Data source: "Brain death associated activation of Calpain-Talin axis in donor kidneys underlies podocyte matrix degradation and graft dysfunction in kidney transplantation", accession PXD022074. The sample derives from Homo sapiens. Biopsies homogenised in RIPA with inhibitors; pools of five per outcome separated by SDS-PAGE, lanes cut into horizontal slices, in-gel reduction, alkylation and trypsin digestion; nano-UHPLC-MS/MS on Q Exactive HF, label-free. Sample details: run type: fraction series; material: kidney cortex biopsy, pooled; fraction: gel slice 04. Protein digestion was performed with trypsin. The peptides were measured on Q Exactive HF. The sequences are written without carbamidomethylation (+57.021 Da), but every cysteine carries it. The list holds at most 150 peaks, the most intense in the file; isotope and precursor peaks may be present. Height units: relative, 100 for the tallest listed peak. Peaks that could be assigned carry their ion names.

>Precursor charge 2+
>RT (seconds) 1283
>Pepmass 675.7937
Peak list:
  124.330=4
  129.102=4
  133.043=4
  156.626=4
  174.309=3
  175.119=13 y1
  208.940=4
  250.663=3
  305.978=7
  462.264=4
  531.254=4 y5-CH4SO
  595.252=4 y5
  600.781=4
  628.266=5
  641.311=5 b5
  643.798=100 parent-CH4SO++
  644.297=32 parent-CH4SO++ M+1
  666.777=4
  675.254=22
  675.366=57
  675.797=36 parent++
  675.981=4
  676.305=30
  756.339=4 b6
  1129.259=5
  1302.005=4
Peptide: HRAFEDEM[Oxidation]SGR (0.90)
Chemical formula: C54H83N19O20S
Calculated monoisotopic mass: 1349.5782 Da
Share of listed intensity explained: 54%
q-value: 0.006
Protein match: Spectrin beta chain, non-erythrocytic 1 (SPTBN1, Q01082)
Residues whose order the peaks leave open: H1-E5, E7-G10